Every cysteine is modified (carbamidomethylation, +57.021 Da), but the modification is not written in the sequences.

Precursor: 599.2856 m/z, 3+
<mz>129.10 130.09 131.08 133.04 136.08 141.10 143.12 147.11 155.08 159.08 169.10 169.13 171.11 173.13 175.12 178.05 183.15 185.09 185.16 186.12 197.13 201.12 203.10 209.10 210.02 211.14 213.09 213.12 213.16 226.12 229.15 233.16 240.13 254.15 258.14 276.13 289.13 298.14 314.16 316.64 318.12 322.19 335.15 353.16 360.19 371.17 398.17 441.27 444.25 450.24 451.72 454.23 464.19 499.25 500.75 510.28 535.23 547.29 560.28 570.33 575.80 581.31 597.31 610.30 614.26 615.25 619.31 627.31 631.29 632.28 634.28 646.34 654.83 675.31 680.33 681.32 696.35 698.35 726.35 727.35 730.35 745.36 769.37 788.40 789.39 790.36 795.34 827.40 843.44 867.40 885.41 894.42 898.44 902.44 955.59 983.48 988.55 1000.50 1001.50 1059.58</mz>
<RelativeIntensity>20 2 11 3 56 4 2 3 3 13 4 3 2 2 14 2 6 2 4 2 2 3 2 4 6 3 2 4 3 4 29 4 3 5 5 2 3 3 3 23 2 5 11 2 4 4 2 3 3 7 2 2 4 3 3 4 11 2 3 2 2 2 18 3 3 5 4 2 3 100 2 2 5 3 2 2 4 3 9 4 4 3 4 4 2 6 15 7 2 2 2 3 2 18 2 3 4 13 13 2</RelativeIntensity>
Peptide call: GTICKDLNVYPAECR (firm, 99%)
Modified residues: only the fixed ones
Error: -2.4 ppm
Protein: DNA-directed RNA polymerase I subunit RPA2 (Polr1b, P70700)
Species: Mus musculus
Residues whose order the peaks leave open: G1-T2, I3-K5
Explained peaks:
632.28 y5
136.08 immonium Y
316.64 y5 2+
902.44 b8
795.34 y6
175.12 y1
1001.50 b9
159.08 b2
131.08 a2
535.23 y4
335.15 y2
615.25 y5-NH3
254.15 b3-H2O
788.40 b7
360.19 internal VYP
464.19 y3
141.10 internal PA-CO
169.10 internal PA
675.31 b6
560.28 b5
894.42 y7
133.04 immonium C(cam)
298.14 internal PAE
289.13 internal CK
318.12 y2-NH3
398.17 y6 2+
885.41 b8-NH3
451.72 b8 2+
789.39 b7 isotope

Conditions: Sample organism: Mus musculus. Acquired on Q Exactive Plus.